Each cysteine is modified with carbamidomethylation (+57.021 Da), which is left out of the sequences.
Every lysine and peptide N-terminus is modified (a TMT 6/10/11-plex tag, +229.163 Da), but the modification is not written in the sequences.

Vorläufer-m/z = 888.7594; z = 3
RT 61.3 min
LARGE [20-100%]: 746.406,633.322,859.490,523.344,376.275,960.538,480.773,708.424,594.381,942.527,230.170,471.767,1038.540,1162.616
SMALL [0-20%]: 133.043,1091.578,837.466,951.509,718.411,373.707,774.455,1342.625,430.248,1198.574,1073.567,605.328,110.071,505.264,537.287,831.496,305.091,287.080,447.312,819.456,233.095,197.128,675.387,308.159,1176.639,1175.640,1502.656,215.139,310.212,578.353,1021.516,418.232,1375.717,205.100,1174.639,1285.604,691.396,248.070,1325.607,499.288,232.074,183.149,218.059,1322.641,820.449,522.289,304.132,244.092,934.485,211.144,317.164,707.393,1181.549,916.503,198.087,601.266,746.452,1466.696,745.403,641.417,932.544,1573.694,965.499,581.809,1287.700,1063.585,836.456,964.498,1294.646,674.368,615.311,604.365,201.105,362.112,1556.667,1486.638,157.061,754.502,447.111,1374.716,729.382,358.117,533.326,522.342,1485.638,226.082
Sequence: GMSQLITMACGSCSNENAFK (99%)
Modified residues: only the fixed ones
Precursor error: -0.7 ppm
Cleavages seen: 18 of 19
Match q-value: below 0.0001
Measured neutral mass: 2663.256 Da
Order taken from the database: G1-M2
Fragment annotation:
- b(5), 746.41
- b(4), 633.32
- b(6), 859.49
- y(2), 523.34
- y(1), 376.28
- b(7), 960.54
- y(4), 708.42
- y(3), 594.38
- b(7)-H2O, 942.53
- whole tag, 230.17
- y(7), 1038.54
- b(9), 1162.62
- imm. C(cam), 133.04
- b(8), 1091.58
- y(5), 837.47
- y(6), 951.51
- a(5), 718.41
- y(10), 1342.63
- y(8), 1198.57
- b(8)-H2O, 1073.57
- a(4), 605.33
- b(3), 505.26
- a(6), 831.50
- int. CGS, 305.09
- int. CGS-H2O, 287.08
- y(5)-H2O, 819.46
- int. TM, 233.10
- int. IT-H2O, 197.13
- y(11), 1502.66
- int. IT, 215.14
- y(7)-NH3, 1021.52
- b(2), 418.23
- int. TM-CO, 205.10
- y(9), 1285.60
- y(4)-NH3, 691.40
- int. SC, 248.07
- y(10)-NH3, 1325.61
- int. AC, 232.07
- int. CG, 218.06
- b(10), 1322.64
- int. TMA, 304.13
- int. NE, 244.09
- y(6)-NH3, 934.49
- y(8)-NH3, 1181.55
- b(12), 1466.70
- a(7), 932.54
- y(12), 1573.69
- a(8), 1063.59
- a(10), 1294.65
- b(4)-H2O, 615.31
- int. CSN, 362.11
- y(12)-NH3, 1556.67
- y(11)-NH3 isotope, 1486.64
- b(5)-NH3, 729.38
- y(11)-NH3, 1485.64
- int. NE-H2O, 226.08

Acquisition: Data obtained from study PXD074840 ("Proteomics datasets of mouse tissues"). Sampled organism(s): Mus musculus. Tissue-resolved proteome and N-glycoproteome atlas of adult male and female C57BL/6N mice across many tissues. Each tissue was analysed as a TMT 11-plex set of five males and five females plus a pooled reference. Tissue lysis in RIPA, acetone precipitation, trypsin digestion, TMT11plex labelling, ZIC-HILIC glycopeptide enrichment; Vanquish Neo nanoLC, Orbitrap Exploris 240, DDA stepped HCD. The digestion used trypsin. The fragmentation method was HCD, and the measurements were made on Orbitrap Exploris 240.